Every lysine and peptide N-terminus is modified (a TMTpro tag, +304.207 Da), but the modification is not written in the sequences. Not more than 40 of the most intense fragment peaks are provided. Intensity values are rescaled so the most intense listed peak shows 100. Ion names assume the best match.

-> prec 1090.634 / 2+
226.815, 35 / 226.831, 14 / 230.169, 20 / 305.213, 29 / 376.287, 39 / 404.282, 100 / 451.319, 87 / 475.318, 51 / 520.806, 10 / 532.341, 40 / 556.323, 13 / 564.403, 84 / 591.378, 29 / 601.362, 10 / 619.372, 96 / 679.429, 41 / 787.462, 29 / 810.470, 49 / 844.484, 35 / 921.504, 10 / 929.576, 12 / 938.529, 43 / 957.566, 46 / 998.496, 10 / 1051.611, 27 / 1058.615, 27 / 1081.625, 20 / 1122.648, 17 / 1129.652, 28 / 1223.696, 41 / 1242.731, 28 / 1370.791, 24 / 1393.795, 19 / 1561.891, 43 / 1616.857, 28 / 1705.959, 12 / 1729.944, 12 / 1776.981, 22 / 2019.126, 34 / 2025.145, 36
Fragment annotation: 451.319 y1; 564.403 y2; 679.429 y3; 810.470 y4; 938.529 y5; 1051.611 y6; 1122.648 y7; 1223.696 y8; 1393.795 y10; 1561.891 y12; 1705.959 y14; 1776.981 y15; 404.282 b1; 475.318 b2; 532.341 b3; 619.372 b4; 787.462 b6; 844.484 b7; 957.566 b8; 1058.615 b9; 1129.652 b10; 1242.731 b11; 1370.791 b12; 1616.857 b14; 1729.944 b15; 921.504 y5-NH3; 601.362 b4-H2O; 376.287 a1; 591.378 a4; 929.576 a8; 1081.625 prec-H2O²⁺; 305.213 intact tag
Putative IDs:
1. VAGSPAGITALQMDIK, high, 99%
Mods: only the fixed ones
Elemental formula: C84[13C]14H168N20[15N]4O28S
Monoisotopic mass: 2179.2532 Da
Explained intensity: 87%
Backbone bonds with an ion: 14 of 15
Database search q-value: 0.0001
From protein: Polyribonucleotide nucleotidyltransferase (pnp, Q6MMS2)
Protein positions: 498-513
Species: Bdellovibrio bacteriovorus
Precursor neutral mass: 2179.253 Da

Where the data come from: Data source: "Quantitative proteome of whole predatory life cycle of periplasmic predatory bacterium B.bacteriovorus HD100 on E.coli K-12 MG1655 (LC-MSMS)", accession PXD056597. Sample origin: Bdellovibrio bacteriovorus HD100. Sample details: strain: HD100 and K-12 MG1655; material: cell pellet; genotype: wild type; medium: Ca/HEPES buffer. Enzyme: trypsin. Instrument | Orbitrap Fusion Lumos.